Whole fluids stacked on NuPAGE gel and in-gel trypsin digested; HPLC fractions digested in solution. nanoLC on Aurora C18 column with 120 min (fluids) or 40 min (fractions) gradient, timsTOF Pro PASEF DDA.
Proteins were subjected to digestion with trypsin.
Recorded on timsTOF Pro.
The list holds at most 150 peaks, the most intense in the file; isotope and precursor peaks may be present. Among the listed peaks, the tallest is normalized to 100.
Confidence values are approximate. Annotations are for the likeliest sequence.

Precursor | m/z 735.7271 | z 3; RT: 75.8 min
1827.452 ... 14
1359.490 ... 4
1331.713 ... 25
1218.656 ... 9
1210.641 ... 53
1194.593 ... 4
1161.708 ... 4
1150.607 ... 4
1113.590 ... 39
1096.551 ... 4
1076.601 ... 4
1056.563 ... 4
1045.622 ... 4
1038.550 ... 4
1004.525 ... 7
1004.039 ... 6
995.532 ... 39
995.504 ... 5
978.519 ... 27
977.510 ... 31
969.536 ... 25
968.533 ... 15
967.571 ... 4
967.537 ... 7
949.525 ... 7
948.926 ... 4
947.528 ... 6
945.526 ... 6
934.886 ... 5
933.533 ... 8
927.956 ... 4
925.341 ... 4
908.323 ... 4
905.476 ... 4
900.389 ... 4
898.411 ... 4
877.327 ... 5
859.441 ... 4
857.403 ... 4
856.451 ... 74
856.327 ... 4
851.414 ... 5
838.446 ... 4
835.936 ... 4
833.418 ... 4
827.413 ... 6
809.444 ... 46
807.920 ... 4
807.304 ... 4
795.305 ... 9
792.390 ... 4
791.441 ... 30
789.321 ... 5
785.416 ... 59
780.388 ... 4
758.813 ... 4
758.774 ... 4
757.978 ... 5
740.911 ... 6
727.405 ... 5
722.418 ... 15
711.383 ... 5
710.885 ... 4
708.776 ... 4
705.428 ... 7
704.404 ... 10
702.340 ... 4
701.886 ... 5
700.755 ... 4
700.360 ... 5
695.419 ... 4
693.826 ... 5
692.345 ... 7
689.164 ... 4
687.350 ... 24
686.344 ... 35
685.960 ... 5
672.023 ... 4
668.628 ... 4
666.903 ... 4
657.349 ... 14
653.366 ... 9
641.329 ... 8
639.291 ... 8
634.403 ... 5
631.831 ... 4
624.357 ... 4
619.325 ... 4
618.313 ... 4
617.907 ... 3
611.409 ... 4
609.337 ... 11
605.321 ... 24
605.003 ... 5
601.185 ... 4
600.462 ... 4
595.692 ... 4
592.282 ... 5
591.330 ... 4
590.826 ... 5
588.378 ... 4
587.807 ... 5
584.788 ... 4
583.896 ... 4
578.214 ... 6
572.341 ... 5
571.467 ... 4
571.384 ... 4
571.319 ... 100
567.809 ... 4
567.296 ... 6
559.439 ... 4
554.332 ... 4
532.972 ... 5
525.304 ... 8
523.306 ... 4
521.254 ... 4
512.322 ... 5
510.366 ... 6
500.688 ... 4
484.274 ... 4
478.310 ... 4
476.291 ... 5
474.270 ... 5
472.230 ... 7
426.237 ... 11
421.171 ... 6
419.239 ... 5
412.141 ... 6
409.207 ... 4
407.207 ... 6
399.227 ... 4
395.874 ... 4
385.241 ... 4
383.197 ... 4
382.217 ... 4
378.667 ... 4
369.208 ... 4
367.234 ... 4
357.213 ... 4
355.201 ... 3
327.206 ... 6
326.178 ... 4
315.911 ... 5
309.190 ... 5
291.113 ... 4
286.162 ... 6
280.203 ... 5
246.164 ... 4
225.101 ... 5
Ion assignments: 474.270 y4+, 571.319 y5+, 286.162 y5++, 686.344 y6+, 785.416 y7+, 856.451 y8+, 969.536 y9+, 1056.563 y10+, 1113.590 y11+, 1210.641 y12+, 385.241 b4+, 609.337 b6+, 722.418 b7+, 809.444 b8+, 995.532 b9+, 710.885 b14++, 838.446 y8-H2O+, 1038.550 y10-H2O+, 1096.551 y11-NH3+, 833.418 y16-H2O++, 995.504 y19-NH3++, 280.203 b3-H2O+, 367.234 b4-H2O+, 704.404 b7-H2O+, 791.441 b8-H2O+, 977.510 b9-H2O+, 1331.713 b13-H2O+, 701.886 b14-H2O++, 967.537 a9+, 426.237 internal PGSLA, 525.304 internal PGSLAV, 687.350 y6+ 13C, 711.383 b14++ 13C, 978.519 b9-H2O+ 13C
Putative IDs:
#1 VVVSHSLSWPGSLAVDPIGER: near certain, 99%
Modified residues: none; Molecular formula: C99H157N27O30; Monoisotopic mass: 2204.1590 Da; Intensity explained: 55%; Order not shown by the fragments: V1-S4, H5-S6, I18-R21